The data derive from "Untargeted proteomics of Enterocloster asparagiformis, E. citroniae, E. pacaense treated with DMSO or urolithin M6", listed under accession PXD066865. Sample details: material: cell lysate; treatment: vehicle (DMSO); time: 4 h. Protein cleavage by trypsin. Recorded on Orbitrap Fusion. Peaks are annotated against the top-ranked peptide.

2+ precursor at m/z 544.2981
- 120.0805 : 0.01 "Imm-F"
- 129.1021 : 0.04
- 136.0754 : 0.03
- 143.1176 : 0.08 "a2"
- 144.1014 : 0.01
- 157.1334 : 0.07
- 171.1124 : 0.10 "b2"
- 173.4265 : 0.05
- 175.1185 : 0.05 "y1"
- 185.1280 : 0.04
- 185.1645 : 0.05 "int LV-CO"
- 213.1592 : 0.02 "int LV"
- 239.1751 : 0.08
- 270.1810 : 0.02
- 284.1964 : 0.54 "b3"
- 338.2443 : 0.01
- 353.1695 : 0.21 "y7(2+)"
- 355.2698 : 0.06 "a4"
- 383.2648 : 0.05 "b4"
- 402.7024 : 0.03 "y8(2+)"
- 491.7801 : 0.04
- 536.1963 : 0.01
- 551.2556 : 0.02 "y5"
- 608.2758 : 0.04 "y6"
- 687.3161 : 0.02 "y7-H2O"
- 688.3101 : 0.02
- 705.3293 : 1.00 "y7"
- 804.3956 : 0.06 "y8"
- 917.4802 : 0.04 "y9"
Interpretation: GILVPGGFGDR
Confidence: 99%
Chemical formula: C49H78N14O14 | Precursor error: -0.5 ppm | Explained intensity: 85% | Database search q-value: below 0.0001